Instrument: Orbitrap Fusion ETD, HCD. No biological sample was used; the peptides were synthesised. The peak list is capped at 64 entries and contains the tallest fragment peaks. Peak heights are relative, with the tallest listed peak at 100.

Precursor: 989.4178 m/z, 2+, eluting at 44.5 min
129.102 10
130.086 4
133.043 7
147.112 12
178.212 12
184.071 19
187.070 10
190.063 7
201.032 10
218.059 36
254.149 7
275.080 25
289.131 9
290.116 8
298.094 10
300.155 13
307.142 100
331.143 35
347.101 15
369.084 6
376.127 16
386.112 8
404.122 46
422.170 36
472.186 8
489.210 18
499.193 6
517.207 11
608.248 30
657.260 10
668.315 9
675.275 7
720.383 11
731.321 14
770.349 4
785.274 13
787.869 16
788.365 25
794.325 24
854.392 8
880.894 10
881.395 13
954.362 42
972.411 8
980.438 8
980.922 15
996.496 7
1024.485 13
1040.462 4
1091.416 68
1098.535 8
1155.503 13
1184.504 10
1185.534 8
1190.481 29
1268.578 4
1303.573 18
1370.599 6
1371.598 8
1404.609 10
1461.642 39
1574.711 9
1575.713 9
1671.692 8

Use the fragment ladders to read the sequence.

The uncharged mass of the precursor at m/z 989.4178 (2+) is 1976.821 Da.

y-ion ladder, read starting at the C-terminus, from H2O plus a proton (19.018):
y1 147.112: +128.094 = K
y2 307.142: +160.030 = C(+57.02)
y3 422.170: +115.028 = D
y4 608.248: +186.078 = W
y5 794.325: +186.077 = W
y6 954.362: +160.037 = C(+57.02)
y7 1091.416: +137.054 = H
y8 1190.481: +99.065 = V
y9 1303.573: +113.092 = L/I
y10 1404.609: +101.036 = T
y11 1461.642: +57.033 = G
y12 1574.711: +113.069 = L/I
Interval from the last y ion to the full peptide (MH+): 403.12 = an unread stretch

From a start of one proton (1.007), the b ions read from the N-terminal end:
b2 218.059: +217.052 = a gap consistent with C(+57.02) + G
b3 275.080: +57.021 = G
b4 404.122: +129.042 = E
b5 517.207: +113.085 = L/I
b7 675.275: +158.068 = a gap consistent with A + S, or G + T
b8 788.365: +113.090 = L/I
b10 1024.485: +236.120 = a gap consistent with H + V
b11 1184.504: +160.019 = C(+57.02)
b12 1370.599: +186.095 = W
b14 1671.692: +301.093 = a gap consistent with D + W
Delta (MH+ - H2O - last b): 288.13 = a gap consistent with C(+57.02) + K

That gives (217.052 Da)GELGTLVHC(+57.02)WWDC(+57.02)K; these steps do not settle the rest. Each L may be isoleucine.

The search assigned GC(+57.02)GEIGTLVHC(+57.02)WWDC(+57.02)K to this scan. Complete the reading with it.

- GC(+57.02): calculated 217.052, observed 217.052
Its calculated mass is 1976.833 Da, and the precursor gives 1976.821.

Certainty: 90%
Assigned peaks:
y1: 147.112
y2: 307.142
y3: 422.170
y4: 608.248
y5: 794.325
y6: 954.362
y7: 1091.416
y8: 1190.481
y9: 1303.573
y10: 1404.609
y11: 1461.642
y11++: 731.321
y12: 1574.711
y12++: 787.869
y14++: 880.894
b2: 218.059
b3: 275.080
b4: 404.122
b5: 517.207
b7: 675.275
b8: 788.365
b10: 1024.485
b11: 1184.504
b12: 1370.599
b14: 1671.692
y1-H2O: 129.102
y1-NH3: 130.086
y2-H2O: 289.131
y2-NH3: 290.116
b4-H2O: 386.112
b5-H2O: 499.193
b7-H2O: 657.260
b8-H2O: 770.349
a2: 190.063
a4: 376.127
a5: 489.210
a10: 996.496
internal GE: 187.070
internal HC(+57.02): 298.094
internal GEI: 300.155
internal C(+57.02)GE: 347.101
C(cam) immonium: 133.043
y14++ iso1: 881.395
b12 iso1: 1371.598
y12 iso1: 1575.713